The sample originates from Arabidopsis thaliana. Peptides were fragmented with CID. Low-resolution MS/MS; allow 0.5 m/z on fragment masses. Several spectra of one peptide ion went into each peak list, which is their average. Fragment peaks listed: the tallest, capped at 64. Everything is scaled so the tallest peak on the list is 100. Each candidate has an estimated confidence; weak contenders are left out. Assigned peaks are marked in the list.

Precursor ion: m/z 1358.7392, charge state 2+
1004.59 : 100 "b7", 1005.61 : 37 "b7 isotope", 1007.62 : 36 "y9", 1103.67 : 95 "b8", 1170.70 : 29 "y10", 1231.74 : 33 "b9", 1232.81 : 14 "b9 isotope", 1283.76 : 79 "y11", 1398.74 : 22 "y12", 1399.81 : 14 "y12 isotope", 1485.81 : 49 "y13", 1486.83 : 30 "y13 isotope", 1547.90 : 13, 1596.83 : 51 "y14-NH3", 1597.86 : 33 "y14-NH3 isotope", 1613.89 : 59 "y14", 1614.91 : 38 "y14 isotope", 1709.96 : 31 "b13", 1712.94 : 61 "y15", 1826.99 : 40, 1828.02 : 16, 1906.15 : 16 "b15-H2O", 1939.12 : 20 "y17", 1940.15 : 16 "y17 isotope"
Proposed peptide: [+304.2054]-ASSDLLLVQSDLYTLVDGFVTR
Conf.: 0.90
Elemental formula: C115[13C]7H198N29[15N]O39
Monoisotopic mass: 2715.4638 Da
Bond coverage: 8 of 21
From protein: UTP--glucose-1-phosphate uridylyltransferase 2 (UGP2, Q9M9P3)
Residues: 361-382
Order taken from the database: A1-L5, T14-R22